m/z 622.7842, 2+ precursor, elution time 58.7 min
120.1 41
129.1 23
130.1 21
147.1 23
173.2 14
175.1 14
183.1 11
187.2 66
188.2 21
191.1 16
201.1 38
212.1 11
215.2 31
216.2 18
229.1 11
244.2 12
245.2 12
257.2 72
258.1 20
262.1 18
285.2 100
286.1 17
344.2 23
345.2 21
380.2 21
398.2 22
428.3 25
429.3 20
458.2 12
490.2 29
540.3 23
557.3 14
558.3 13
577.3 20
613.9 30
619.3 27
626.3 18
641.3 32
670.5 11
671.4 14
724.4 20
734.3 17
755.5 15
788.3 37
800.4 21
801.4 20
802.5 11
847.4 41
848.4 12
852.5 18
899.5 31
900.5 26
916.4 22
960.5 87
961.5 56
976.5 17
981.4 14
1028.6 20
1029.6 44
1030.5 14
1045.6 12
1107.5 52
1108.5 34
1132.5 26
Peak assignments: 147.1 [y1], 262.1 [y2], 490.2 [y3], 619.3 [y4], 734.3 [y5], 847.4 [y6], 960.5 [y7], 1107.5 [y8], 285.2 [b2], 398.2 [b3], 626.3 [b5], 755.5 [b6], 129.1 [y1-H2O], 244.2 [y2-H2O], 380.2 [b3-H2O], 257.2 [a2], 613.9 [prec-H2O++], 120.1 [immonium F], 848.4 [y6 13C], 961.5 [y7 13C], 1108.5 [y8 13C]
Match: HFILDEC[+125.0477]DK, 99%
PTMs: N-ethylmaleimide on C7; Calculated monoisotopic mass: 1243.5543 Da; Precursor error: -0.4 ppm; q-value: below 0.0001; Observed mass: 1243.554 Da

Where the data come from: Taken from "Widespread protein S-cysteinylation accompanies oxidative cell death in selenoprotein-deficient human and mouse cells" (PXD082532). Species in the dataset: Homo sapiens and Mus musculus. Conditions of this sample: extract: in-gel tryptic digest. The digest was prepared with trypsin. For these measurements the instrument was Orbitrap Fusion Lumos and fragmentation was done by HCD. Fragment masses are of low resolution, good to about 0.5 m/z.